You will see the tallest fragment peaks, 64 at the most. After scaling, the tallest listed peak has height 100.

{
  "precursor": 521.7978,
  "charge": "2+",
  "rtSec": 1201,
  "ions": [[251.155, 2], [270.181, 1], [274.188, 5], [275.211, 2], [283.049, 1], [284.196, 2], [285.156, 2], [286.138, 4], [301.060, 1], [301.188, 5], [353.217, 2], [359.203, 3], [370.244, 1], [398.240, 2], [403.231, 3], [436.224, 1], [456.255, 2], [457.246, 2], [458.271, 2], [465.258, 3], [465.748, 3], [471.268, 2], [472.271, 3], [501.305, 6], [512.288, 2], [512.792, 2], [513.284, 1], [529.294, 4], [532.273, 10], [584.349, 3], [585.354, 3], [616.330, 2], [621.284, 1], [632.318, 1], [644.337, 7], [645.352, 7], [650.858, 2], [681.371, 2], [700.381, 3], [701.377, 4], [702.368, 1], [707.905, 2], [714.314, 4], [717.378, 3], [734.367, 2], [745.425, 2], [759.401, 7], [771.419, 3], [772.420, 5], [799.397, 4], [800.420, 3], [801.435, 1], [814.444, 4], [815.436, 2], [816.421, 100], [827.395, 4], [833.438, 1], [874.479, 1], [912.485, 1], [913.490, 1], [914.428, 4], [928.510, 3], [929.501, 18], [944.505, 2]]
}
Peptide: IIGNIEEVR, probability 0.99
Modifications: none
Calculated mass: 1041.5819 Da
Precursor error: -0.8 ppm
Backbone bonds with an ion: 7 of 8
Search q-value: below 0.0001
Source protein: Glutamine--fructose-6-phosphate aminotransferase [isomerizing] (glmS, A0AAE6FX39)
Taxon: Myxococcus xanthus
Neutral mass: 1041.581 Da
Peak labels: 274.188 is y2, 284.196 is b3, 285.156 is int. IGN, 370.244 is a4, 398.240 is b4, 403.231 is y3, 456.255 is y8-H2O++, 465.258 is y8++, 512.792 is precursor-H2O++, 513.284 is precursor-NH3++, 532.273 is y4, 645.352 is y5, 759.401 is y6, 799.397 is y7-NH3, 816.421 is y7, 912.485 is y8-NH3, 913.490 is y8-NH3 isotope, 929.501 is y8
Another precursor seems to contribute: LDGLDAVSPR (2+, m/z 521.78): 286.138 is b3, 359.203 is y3, 458.271 is y4, 644.337 is y6, 814.444 is y8

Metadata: Derived from Myxococcus xanthus DK 1622. Protein digestion was performed with trypsin. Spectra from Orbitrap Exploris 480, fragmentation method HCD.